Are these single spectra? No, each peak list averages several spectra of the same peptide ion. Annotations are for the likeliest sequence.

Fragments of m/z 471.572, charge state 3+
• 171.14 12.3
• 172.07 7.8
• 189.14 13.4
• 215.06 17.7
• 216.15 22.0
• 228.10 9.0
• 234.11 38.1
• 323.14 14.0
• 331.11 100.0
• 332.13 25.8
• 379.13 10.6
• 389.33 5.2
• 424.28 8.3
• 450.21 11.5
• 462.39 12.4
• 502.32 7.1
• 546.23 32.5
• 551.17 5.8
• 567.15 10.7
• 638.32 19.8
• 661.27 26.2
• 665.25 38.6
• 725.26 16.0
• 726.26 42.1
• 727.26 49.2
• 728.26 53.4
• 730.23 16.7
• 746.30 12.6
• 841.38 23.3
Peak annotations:
y2 +SK	234.11
y3 +P	331.11
y5 +TN	546.23
y6 +D	661.27
y2-H2O	216.15
Best match: ALHLTDTDTNPSK, fairly high, 90%
Modified residues: none
Molecular formula: C59H97N17O23
Intensity explained: 33%
Order taken from the database: A1-T7, T9-N10, S12-K13

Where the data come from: Sample organism: Zea mays. Acquired with HCD fragmentation. Low-resolution MS/MS; allow 0.5 m/z on fragment masses.